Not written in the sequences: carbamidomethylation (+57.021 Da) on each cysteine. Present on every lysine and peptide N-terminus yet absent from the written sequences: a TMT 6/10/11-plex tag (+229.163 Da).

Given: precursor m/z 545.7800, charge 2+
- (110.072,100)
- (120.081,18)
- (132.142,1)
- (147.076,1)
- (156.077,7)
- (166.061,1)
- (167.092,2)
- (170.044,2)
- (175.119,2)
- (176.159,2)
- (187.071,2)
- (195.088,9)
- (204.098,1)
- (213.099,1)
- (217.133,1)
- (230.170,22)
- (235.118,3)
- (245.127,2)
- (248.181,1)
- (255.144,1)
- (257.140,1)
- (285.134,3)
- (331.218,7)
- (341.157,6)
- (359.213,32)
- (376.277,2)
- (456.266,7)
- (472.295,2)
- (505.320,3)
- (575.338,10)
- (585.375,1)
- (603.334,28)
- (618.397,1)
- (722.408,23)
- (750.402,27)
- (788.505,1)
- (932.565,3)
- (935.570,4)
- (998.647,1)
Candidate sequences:
  EPFFHGQ, probability 0.98
PTMs: only the fixed ones
Calculated mass: 1089.5446 Da
Bond coverage: 6 of 6
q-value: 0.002
Taxon: Homo sapiens
Measured neutral mass: 1089.545 Da
Residues the ladder does not order: none
Peak labels: Imm-H 110.07, Imm-F 120.08, y1 147.08, int. HG-CO 167.09, y2-NH3 187.07, int. HG 195.09, y2 204.10, int. PF-CO 217.13, whole tag 230.17, int. PF 245.13, int. FH-CO 257.14, int. FH 285.13, a1 331.22, y3 341.16, b1 359.21, b2 456.27, a3 575.34, b3 603.33, a4 722.41, b4 750.40

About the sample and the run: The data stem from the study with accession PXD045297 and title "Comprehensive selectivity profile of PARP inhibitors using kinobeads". Species: Homo sapiens. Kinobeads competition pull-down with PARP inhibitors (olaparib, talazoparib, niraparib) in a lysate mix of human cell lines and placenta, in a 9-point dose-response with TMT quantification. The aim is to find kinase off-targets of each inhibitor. Sample details: material: lysate mix of HEK293, K-562, HepG2 cells and placenta; method: kinobeads pull-down, TMT labelled. The digestion used trypsin.